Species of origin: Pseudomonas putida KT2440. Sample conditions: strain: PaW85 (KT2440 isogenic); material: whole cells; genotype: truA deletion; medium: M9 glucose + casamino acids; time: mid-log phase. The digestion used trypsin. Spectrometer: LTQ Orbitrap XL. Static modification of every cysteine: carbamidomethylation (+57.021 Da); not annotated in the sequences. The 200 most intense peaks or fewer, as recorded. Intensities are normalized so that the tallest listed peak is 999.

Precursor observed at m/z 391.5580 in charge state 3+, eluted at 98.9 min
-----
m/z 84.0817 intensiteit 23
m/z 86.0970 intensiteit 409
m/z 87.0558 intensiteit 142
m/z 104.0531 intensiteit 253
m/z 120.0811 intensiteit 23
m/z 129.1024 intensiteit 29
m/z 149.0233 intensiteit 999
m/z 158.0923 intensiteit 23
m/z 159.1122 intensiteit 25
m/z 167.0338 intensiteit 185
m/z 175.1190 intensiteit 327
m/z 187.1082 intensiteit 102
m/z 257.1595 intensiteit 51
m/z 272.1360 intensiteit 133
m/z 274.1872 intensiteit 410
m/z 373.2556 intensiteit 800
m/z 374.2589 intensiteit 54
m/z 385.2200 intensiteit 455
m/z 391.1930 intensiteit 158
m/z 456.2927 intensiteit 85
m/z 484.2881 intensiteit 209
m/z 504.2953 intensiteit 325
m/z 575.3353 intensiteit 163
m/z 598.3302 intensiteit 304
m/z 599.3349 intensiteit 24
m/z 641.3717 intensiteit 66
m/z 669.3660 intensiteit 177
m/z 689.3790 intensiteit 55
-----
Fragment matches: y1 +R (175.1190); y2 +V (274.1872); y3 +V (373.2556); y4 +M (504.2953); y5 +A (575.3353); y6 +N (689.3790); b2 +RD (272.1360); b3 +L (385.2200); b4 +V (484.2881); b5 +N (598.3302); b6 +A (669.3660); y1-NH3 (158.0923); y2-NH3 (257.1595); a4 (456.2927); a6 (641.3717); immonium L/I (86.0970); immonium N (87.0558); immonium M (104.0531); y3 13C (374.2589); b5 13C (599.3349)
Top candidate: RDLVNAMVVR (confidence 0.99)
Error: +2.2 ppm
Matched intensity: 74%
Backbone bonds with an ion: 8 of 9
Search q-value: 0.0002
Protein match: LPS-assembly lipoprotein LptE (lptE, Q88DN0)
Taxon: Pseudomonas putida
Measured neutral mass: 1171.652 Da
Order taken from the database: R1-D2